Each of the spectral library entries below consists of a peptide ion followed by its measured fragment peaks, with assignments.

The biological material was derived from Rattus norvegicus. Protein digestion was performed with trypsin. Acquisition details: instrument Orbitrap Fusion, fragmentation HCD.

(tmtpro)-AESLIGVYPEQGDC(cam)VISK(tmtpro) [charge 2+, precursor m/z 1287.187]
120.080  856
135.364  917
138.055  1019
142.037  863
147.705  852
149.788  994
157.395  928
173.500  8986
183.197  919
183.413  1002
186.518  870
194.929  994
196.712  948
215.601  1142
230.170  4253
233.180  2023
236.758  1308
238.061  969
256.475  1071
281.956  928
304.852  1177
305.214  4835 intact tag
348.256  1431 a_1
349.297  1071
364.392  1155
369.374  1160
375.907  1123
376.251  3115 b_1
376.288  1998
404.283  3408
451.320  5565 y_1
452.284  2151
505.293  3125 b_2
519.309  5615
538.351  4723 y_2
592.326  4740 b_3
622.385  1307
632.519  1423
644.517  1088
651.435  1807 y_3
677.416  2013 a_4
680.302  1606
705.410  3235 b_4
706.411  3868
760.278  1103
818.493  2006 b_5
819.495  2681
867.421  1788
875.516  3460 b_6
881.996  5000
882.497  9999
974.585  1960 b_7
975.584  2126 b_7 isotope
1050.042  1378
1085.672  1230
1110.567  1464
1407.304  1293
1508.571  1377
1535.977  1256
1558.156  1479
Assignment confidence: very strong

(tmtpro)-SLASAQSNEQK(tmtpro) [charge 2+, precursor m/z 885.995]
173.150  489
173.501  1083
179.170  468
230.170  6792
232.177  1840
233.180  2862
248.193  479
305.214  6019 intact tag
364.251  1822 a_1
374.236  582
388.288  3075
392.246  9999 b_1
450.317  426
451.320  8879 y_1
477.335  2205 a_2
487.320  1289 b_2-H2O
505.330  7165 b_2
548.372  1398 a_3
561.368  724 y_2-H2O
562.352  1601 y_2-NH3
576.367  8501 b_3
579.378  4792 y_2
635.404  929 a_4
645.389  1327 b_4-H2O
663.399  5746 b_4
690.410  1092 y_3-H2O
706.441  1263 a_5
708.421  3004 y_3
716.426  1814 b_5-H2O
734.436  4605 b_5
751.463  960
805.436  422 y_4-NH3
822.463  2910 y_4
834.500  1158 a_6
862.495  5155 b_6
876.990  1615 parent-H2O^2
892.468  455 y_5-NH3
909.495  5078 y_5
949.526  1567 b_7
1020.529  963 y_6-NH3
1037.554  2088 y_6
1063.569  1634 b_8
1108.591  1693 y_7
1136.503  463
1164.617  727 a_9
1178.596  628 y_8-NH3
1192.611  2370 b_9
1195.622  2397 y_8
1209.637  594
1266.661  1915 y_9
1320.670  1547 b_10
1338.685  706
1379.744  1268 y_10
1466.773  1017
1541.821  659
1592.827  651
1593.825  700
1596.843  737
1597.842  892
1598.843  1224
1609.846  1525
1610.846  3370
1613.857  2363
1614.861  2889
Assignment confidence: very strong